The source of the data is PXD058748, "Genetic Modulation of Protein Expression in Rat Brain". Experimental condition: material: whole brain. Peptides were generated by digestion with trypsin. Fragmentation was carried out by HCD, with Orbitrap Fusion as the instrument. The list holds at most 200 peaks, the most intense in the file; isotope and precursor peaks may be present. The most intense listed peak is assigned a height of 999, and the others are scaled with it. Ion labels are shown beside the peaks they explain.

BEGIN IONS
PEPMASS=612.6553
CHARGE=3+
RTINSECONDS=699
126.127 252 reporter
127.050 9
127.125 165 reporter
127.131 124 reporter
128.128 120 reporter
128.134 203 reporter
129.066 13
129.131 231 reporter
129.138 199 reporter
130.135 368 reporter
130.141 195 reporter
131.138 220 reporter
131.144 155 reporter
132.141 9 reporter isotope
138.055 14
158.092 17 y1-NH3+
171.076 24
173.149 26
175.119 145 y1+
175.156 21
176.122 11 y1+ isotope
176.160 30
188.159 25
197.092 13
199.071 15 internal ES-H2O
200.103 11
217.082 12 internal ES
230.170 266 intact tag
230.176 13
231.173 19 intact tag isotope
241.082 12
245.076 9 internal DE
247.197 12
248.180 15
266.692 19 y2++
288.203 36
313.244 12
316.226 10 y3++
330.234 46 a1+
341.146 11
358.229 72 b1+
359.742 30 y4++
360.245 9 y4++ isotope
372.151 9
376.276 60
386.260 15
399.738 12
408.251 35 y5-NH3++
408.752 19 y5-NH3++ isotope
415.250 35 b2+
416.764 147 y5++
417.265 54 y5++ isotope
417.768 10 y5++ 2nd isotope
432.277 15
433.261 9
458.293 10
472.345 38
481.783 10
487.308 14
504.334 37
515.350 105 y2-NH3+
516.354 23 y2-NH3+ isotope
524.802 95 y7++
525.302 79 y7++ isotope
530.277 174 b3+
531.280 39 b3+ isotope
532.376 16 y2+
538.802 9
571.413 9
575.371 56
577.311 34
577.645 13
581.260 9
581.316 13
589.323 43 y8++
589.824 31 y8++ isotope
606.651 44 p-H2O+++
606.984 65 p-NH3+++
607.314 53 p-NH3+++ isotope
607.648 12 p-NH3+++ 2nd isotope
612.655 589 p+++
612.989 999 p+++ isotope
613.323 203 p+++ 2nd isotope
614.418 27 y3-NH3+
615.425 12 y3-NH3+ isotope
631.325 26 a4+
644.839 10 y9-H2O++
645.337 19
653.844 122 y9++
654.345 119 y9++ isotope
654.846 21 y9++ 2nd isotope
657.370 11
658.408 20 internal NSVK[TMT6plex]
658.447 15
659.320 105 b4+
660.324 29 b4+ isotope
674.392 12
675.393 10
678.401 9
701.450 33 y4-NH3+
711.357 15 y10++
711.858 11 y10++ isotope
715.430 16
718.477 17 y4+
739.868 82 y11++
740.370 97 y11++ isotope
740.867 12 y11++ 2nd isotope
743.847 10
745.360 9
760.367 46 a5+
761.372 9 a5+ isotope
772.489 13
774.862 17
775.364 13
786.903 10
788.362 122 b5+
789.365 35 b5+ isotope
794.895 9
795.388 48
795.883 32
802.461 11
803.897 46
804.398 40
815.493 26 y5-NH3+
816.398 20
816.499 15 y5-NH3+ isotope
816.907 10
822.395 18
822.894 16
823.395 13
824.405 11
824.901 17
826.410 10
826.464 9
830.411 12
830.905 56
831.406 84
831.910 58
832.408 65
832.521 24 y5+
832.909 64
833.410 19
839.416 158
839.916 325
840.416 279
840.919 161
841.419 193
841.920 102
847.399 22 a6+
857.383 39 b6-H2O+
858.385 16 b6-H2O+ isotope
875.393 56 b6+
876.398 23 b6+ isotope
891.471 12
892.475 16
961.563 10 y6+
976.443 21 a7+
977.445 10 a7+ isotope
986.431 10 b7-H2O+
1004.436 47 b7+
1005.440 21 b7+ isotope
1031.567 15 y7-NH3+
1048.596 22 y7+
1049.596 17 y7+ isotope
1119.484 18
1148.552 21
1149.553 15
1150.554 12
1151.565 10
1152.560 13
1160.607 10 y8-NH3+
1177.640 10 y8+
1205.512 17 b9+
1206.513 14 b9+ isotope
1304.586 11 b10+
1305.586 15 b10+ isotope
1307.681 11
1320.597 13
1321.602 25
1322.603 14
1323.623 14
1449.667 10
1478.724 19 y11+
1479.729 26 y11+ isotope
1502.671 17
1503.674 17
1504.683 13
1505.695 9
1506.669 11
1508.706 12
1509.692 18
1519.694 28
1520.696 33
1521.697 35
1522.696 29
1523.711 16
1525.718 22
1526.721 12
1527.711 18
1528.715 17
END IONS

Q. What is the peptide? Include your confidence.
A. [TMT6plex]-QGDEESENSVK[TMT6plex]R
Assignment confidence: 0.99
Lower-ranked matches: none